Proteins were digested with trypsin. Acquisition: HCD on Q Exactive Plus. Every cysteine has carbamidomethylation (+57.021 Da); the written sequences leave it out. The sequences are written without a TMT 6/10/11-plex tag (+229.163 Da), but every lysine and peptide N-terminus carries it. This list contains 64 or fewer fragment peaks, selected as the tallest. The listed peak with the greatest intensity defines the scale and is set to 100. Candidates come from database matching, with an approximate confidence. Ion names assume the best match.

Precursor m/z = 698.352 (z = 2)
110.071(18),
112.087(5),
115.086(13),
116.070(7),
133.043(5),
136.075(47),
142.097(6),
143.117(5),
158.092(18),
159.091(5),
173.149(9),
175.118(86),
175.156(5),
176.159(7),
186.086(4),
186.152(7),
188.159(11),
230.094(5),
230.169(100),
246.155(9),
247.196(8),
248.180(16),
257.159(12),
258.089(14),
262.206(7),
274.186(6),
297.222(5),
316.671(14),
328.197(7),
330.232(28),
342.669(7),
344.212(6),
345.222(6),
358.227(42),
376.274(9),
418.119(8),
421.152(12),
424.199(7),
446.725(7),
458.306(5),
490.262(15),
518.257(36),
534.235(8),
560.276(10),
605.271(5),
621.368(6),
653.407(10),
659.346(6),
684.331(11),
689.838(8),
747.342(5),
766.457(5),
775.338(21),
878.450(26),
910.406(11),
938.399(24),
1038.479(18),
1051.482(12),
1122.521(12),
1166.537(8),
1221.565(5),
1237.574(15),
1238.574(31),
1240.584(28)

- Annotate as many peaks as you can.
  175.12 y1, 274.19 y2, 345.22 y3, 458.31 y4, 621.37 y5, 878.45 y7, 1038.48 y8, 358.23 b1, 518.26 b2, 775.34 b4, 938.40 b5, 1051.48 b6, 1122.52 b7, 158.09 y1-NH3, 257.16 y2-NH3, 328.20 y3-NH3, 330.23 a1, 490.26 a2, 747.34 a4, 910.41 a5, 689.84 precursor-NH3 2+, 230.09 int(CP-CO), 258.09 int(CP), 418.12 int(CPC), 421.15 int(PCY), 534.24 int(PCYL), 605.27 int(PCYLA), 112.09 imm R-NH3, 133.04 imm C(cam), 136.08 imm Y, 230.17 intact tag

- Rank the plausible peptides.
  1) QCPCYLAVR, 99%